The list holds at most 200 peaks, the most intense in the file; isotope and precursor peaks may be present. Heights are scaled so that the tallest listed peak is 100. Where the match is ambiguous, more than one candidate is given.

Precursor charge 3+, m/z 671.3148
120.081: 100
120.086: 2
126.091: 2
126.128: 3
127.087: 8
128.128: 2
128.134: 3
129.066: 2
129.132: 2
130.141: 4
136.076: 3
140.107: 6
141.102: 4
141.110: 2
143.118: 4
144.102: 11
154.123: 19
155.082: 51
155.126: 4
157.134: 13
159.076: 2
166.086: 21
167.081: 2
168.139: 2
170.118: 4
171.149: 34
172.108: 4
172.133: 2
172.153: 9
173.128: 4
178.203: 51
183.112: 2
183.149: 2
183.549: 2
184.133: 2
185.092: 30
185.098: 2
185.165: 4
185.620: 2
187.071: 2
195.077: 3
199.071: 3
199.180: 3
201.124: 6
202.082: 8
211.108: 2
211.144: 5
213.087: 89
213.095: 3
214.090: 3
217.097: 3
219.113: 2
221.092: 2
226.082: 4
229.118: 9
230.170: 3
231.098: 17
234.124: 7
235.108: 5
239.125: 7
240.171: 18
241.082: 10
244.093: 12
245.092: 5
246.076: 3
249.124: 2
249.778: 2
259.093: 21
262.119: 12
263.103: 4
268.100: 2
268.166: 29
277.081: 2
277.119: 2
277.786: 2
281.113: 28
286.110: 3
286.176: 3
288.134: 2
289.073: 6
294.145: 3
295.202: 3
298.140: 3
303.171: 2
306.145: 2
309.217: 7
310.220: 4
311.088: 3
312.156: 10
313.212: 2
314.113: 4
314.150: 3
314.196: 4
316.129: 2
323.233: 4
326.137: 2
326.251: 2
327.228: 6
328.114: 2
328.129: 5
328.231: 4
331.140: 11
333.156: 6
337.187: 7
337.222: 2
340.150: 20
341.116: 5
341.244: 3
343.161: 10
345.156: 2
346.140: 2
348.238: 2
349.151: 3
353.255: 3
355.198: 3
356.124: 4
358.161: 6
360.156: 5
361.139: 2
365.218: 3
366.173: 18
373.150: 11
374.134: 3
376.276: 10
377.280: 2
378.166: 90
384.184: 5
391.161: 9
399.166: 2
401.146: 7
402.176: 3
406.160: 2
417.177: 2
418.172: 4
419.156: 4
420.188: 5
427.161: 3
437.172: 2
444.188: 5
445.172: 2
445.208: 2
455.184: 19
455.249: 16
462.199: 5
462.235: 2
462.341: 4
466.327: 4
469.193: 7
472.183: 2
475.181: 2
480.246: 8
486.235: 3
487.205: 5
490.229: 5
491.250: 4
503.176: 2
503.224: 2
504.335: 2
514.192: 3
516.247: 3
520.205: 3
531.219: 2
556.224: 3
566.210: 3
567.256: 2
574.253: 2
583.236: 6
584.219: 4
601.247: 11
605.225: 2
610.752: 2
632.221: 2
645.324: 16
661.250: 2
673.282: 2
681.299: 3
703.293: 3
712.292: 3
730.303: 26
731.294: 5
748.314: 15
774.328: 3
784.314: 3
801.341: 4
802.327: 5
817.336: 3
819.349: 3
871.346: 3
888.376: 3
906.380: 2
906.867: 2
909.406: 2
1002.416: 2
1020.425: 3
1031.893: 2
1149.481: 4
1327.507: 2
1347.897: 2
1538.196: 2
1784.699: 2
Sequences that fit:
- EEVENFASNFSLPGLPDF (0.99)
Molecular formula: C92H130N20O31; Precursor mass error: +0.7 ppm; Intensity explained: 41%; Cleavages seen: 13 of 17; Organism: Mus musculus; Observed mass: 2010.923 Da; Residues whose order the peaks leave open: F10-L12, P13-G14
Fragment ions: y1 166.086, y2 281.113, y3 378.166, y4 491.250, y6 645.324, b2 259.093, b3 358.161, b4 487.205, b5 601.247, b6 748.314, b7 819.349, b8 906.380, b9 1020.425, y2-H2O 263.103, y3-H2O 360.156, b2-H2O 241.082, b3-H2O 340.150, b4-H2O 469.193, b5-H2O 583.236, b5-NH3 584.219, b6-H2O 730.303, b6-NH3 731.294, b7-H2O 801.341, b7-NH3 802.327, b8-H2O 888.376, b9-H2O 1002.416, b10-H2O 1149.481, a2 231.098, internal LPG 268.166, internal FAS-H2O 288.134, internal FAS 306.145, internal SNF-H2O 331.140, internal NFA 333.156, internal VEN 343.161, internal SNF 349.151, internal SLPG 355.198, internal PGLP 365.218, internal ENF-H2O 373.150, internal ENF 391.161, internal NFAS 420.188, internal ENFA 462.199, internal NFSL 462.235, internal PGLPD 480.246, internal VENF 490.229, Imm-F 120.081, reporter ion 126.128, reporter ion 128.128, reporter ion 128.134, reporter ion 129.132, reporter ion 130.141

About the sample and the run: Sampled organism(s): Mus musculus. Sample details: run type: fraction series; material: liver; genotype: Hlcs floxed; time: 24 h fasted; tmt mix: eGFP-injected control and iCre-injected Hlcs liver knockout; fraction: 16. The proteins underwent trypsin digestion. Setup: Orbitrap Fusion Lumos, HCD.